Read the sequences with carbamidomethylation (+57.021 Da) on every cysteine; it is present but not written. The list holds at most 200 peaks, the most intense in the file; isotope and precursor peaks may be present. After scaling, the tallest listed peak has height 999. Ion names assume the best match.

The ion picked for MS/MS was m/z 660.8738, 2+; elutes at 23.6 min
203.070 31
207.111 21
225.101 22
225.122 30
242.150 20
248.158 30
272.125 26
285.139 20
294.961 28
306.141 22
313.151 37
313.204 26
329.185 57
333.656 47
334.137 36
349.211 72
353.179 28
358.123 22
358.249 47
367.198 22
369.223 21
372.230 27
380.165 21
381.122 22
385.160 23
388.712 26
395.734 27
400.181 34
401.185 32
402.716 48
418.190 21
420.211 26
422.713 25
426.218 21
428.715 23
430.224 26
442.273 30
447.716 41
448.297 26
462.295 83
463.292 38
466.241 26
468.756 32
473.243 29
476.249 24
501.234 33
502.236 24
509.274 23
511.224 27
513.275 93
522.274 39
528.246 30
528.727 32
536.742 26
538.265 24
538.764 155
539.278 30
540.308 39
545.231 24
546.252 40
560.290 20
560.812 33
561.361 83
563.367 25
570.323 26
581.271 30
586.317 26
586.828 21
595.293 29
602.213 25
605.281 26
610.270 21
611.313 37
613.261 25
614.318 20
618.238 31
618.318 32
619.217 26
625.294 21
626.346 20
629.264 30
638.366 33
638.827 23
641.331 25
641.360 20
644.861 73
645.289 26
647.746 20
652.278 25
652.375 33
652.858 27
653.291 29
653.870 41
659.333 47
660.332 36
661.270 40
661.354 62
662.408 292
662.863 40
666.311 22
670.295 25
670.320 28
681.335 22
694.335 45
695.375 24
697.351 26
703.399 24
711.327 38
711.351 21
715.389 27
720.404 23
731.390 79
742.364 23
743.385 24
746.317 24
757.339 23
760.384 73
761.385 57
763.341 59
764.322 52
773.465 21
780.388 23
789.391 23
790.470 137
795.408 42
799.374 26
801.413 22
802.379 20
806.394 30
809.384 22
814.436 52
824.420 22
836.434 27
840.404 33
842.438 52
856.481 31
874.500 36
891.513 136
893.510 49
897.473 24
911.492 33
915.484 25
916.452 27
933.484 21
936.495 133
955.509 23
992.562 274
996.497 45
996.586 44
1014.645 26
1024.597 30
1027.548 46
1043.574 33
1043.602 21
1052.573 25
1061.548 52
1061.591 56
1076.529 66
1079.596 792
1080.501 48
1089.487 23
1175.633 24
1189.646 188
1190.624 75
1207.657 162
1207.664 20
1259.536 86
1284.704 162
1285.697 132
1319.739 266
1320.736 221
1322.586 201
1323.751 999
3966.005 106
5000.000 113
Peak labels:
  248.158 y2
  349.211 y3
  462.295 y4
  561.361 y5
  790.470 y7
  395.734 y7++
  891.513 y8
  992.562 y9
  1079.596 y10
  540.308 y10++
  1207.657 y11
  242.150 b2
  329.185 b3
  430.224 b4
  760.384 b7
  874.500 y8-NH3
  1061.591 y10-H2O
  1189.646 y11-H2O
  1190.624 y11-NH3
  225.122 b2-NH3
  513.275 b5-H2O
  641.331 b6-H2O
  742.364 b7-H2O
  842.438 b8-NH3
  955.509 b9-NH3
  1320.736 p
  761.385 b7 iso1
Ranked matches:
- LQSTTQTVITTK, probability 65%
- IQSTTQTVITTK, probability 35%
The I/L forms fit the peaks equally well.
Precursor neutral mass: 1319.733 Da

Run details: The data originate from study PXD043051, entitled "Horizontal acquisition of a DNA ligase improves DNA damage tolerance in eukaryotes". Origin (species): Adineta vaga. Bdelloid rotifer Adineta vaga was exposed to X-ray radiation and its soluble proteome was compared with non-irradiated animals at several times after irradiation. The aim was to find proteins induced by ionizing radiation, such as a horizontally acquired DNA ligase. Experimental condition: material: whole animal soluble protein extract. The protease here was trypsin. The experiment used timsTOF Pro as its mass spectrometer.